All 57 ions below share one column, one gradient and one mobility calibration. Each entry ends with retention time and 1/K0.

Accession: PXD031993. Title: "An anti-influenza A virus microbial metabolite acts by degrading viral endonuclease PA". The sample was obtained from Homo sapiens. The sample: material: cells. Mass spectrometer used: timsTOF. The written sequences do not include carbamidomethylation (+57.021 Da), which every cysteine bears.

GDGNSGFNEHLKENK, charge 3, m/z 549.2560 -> 1/K0 0.827, RT 8.2 min
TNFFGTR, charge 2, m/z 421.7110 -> 1/K0 0.772, RT 28.0 min
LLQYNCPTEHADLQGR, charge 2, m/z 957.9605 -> 1/K0 1.164, RT 28.3 min
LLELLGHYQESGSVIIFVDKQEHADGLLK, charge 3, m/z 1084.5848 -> 1/K0 1.320, RT 75.0 min
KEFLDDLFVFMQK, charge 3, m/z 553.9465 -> 1/K0 0.840, RT 83.0 min
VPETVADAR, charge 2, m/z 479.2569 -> 1/K0 0.827, RT 11.8 min
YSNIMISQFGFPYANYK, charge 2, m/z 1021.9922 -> 1/K0 1.203, RT 76.4 min
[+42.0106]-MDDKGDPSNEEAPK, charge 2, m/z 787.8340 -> 1/K0 1.015, RT 13.2 min
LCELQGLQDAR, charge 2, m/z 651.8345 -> 1/K0 0.965, RT 33.5 min
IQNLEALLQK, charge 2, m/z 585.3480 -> 1/K0 0.912, RT 53.9 min
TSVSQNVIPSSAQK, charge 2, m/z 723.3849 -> 1/K0 0.992, RT 21.9 min
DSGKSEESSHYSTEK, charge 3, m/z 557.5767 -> 1/K0 0.831, RT 6.6 min
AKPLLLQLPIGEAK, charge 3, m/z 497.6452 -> 1/K0 0.802, RT 61.4 min
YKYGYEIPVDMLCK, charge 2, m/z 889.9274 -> 1/K0 1.102, RT 57.2 min
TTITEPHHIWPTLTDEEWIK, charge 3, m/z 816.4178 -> 1/K0 0.974, RT 61.2 min
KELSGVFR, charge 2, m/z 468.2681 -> 1/K0 0.825, RT 17.8 min
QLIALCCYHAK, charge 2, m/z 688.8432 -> 1/K0 1.018, RT 33.2 min
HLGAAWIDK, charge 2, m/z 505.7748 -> 1/K0 0.843, RT 26.0 min
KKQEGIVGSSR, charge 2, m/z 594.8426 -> 1/K0 0.895, RT 6.8 min
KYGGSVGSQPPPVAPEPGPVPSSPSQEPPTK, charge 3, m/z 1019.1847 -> 1/K0 1.028, RT 34.3 min
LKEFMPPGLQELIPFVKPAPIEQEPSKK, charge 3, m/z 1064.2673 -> 1/K0 1.090, RT 78.2 min
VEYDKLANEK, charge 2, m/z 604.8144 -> 1/K0 0.941, RT 13.7 min
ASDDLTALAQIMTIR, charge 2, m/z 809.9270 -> 1/K0 1.090, RT 82.8 min
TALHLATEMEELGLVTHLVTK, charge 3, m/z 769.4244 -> 1/K0 1.048, RT 78.2 min
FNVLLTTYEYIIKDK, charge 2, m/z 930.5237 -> 1/K0 1.248, RT 81.9 min
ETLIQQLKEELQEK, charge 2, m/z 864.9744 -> 1/K0 1.153, RT 68.4 min
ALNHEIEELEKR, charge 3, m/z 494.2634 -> 1/K0 0.801, RT 25.7 min
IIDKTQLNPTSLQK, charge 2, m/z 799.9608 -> 1/K0 1.064, RT 28.1 min
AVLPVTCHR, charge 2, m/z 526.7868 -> 1/K0 0.864, RT 16.2 min
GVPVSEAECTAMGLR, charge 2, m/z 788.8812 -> 1/K0 1.039, RT 43.9 min
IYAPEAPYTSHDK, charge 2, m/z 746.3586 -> 1/K0 1.012, RT 22.4 min
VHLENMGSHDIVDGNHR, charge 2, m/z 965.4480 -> 1/K0 1.161, RT 17.6 min
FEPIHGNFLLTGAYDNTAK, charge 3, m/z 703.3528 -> 1/K0 0.905, RT 59.1 min
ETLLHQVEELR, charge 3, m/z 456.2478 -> 1/K0 0.779, RT 46.0 min
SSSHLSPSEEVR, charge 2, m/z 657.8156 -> 1/K0 0.947, RT 9.2 min
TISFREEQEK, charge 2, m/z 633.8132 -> 1/K0 0.956, RT 13.7 min
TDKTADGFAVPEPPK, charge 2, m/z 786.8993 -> 1/K0 1.029, RT 32.8 min
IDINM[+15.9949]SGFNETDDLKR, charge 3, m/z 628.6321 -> 1/K0 0.881, RT 35.9 min
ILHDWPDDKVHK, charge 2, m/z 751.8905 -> 1/K0 1.044, RT 15.7 min
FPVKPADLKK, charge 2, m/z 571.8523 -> 1/K0 0.924, RT 17.7 min
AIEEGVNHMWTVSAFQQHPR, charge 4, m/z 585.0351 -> 1/K0 0.882, RT 46.4 min
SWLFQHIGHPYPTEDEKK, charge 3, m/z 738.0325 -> 1/K0 0.950, RT 40.9 min
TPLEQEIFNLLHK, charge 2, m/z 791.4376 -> 1/K0 1.093, RT 79.6 min
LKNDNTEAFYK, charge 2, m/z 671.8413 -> 1/K0 0.986, RT 15.0 min
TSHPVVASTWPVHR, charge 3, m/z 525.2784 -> 1/K0 0.847, RT 24.3 min
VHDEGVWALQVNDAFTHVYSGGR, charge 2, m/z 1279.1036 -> 1/K0 1.323, RT 64.4 min
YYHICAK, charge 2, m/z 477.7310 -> 1/K0 0.842, RT 11.1 min
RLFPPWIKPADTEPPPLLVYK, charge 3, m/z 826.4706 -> 1/K0 0.955, RT 72.6 min
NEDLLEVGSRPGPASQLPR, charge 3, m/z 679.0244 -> 1/K0 0.878, RT 44.1 min
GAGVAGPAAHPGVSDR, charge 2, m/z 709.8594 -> 1/K0 1.040, RT 10.3 min
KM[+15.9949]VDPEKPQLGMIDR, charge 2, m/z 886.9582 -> 1/K0 1.122, RT 25.7 min
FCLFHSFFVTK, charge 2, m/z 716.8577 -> 1/K0 1.029, RT 69.3 min
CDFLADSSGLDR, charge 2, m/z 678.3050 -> 1/K0 0.971, RT 41.5 min
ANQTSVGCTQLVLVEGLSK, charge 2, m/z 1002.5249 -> 1/K0 1.209, RT 61.0 min
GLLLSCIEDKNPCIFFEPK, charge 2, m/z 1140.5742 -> 1/K0 1.334, RT 74.9 min
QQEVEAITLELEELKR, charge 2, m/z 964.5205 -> 1/K0 1.232, RT 65.7 min
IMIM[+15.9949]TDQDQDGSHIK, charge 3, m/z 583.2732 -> 1/K0 0.853, RT 20.8 min